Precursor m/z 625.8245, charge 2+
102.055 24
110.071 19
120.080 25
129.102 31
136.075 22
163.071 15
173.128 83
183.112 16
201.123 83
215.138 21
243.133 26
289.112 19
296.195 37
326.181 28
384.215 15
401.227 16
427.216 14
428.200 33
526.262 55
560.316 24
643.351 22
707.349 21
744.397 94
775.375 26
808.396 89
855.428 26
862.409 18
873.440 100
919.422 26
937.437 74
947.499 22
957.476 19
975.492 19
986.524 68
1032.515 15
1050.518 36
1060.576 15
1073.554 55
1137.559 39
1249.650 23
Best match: LSLETM(+15.99)RQLGS, confident
Calculated mass: 1249.6336 Da
Precursor mass error: +0.6 ppm
Share of listed intensity explained: 73%
Backbone bonds with an ion: 8 of 10
Protein match: Ameloblastin (AMBN, Q9NP70)
Location: 42-52
Protein's organism: Homo sapiens
Measured neutral mass: 1249.634 Da
Order not shown by the fragments: R7-Q8, G10-S11
Fragment ions:
ion	m/z
immonium E	102.06
y2	163.07
a2	173.13
b2-H2O	183.11
b2	201.12
LE-CO internal	215.14
LE internal	243.13
b3-H2O	296.20
y5	560.32
y6-CH4SO	643.35
y6	707.35
y7-CH4SO	744.40
y7	808.40
y8-CH4SO	873.44
y8-H2O	919.42
y8	937.44
a8	947.50
b8-H2O	957.48
b8	975.49
y9-CH4SO	986.52
y9-H2O	1032.52
y9	1050.52
y10-CH4SO	1073.55
y10	1137.56

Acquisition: Species sampled: Homo sapiens. The study tests whether LC-MS/MS peptidomics of tooth enamel can estimate the sex of human remains by detecting X- and Y-chromosome amelogenin peptides. Teeth from 23 individuals of different archaeological age, preservation state and tooth generation (deciduous and permanent) were acid-etched and analysed. Two teeth were etched three times in succession; the others were etched once. Conditions of this sample: material: tooth enamel (archaeological remains). Undigested sample; no protease applied. The measurements were made on Q Exactive.